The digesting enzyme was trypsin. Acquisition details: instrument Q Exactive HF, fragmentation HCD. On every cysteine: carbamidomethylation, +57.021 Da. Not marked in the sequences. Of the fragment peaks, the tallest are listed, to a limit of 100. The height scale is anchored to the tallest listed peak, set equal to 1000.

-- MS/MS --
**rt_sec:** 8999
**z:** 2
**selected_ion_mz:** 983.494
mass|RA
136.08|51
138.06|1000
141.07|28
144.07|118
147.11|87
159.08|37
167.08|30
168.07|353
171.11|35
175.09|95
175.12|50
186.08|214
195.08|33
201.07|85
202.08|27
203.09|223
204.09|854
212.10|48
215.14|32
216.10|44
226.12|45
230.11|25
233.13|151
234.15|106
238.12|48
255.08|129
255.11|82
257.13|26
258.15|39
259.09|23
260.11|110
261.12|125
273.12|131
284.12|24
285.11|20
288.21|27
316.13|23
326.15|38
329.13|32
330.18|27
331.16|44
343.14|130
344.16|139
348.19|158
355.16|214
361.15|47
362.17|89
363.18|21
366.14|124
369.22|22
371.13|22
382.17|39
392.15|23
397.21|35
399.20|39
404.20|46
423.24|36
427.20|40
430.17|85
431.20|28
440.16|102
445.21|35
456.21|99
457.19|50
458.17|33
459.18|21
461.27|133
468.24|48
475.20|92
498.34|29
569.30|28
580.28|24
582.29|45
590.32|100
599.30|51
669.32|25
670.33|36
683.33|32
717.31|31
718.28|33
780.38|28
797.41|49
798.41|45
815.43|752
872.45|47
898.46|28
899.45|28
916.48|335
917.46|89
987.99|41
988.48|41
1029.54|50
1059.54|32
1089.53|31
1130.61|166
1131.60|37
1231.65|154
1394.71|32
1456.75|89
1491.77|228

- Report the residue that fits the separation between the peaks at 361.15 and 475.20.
  The two peaks differ by 114.05; this matches asparagine (N), residue mass 114.04.

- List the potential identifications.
  MAGTNPYTTITPQEINSK (near certain)

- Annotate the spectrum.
  136.08 Imm-Y; 147.11 y1; 175.09 a2; 203.09 b2; 212.10 AGT-H2O internal; 230.11 AGT internal; 234.15 y2; 255.11 GTN-H2O internal; 260.11 b3; 273.12 GTN internal; 330.18 y3-H2O; 331.16 y3-NH3; 343.14 b4-H2O; 344.16 AGTN internal; 348.19 y3; 355.16 PQE internal; 361.15 b4; 362.17 PYT internal; 456.21 TPQE internal; 457.19 b5-H2O; 458.17 b5-NH3; 461.27 y4; 468.24 PQEI internal; 475.20 b5; 582.29 PQEIN internal; 590.32 y5; 669.32 PQEINS internal; 717.31 b7-H2O; 718.28 b7-NH3; 797.41 y7-H2O; 798.41 y7-NH3; 815.43 y7; 898.46 y8-H2O; 899.45 y8-NH3; 916.48 y8; 1029.54 y9; 1130.61 y10; 1231.65 y11; 1394.71 y12; 1491.77 y13

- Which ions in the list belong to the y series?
  y1, y2, y3, y4, y5, y7, y8, y9, y10, y11, y12 and y13.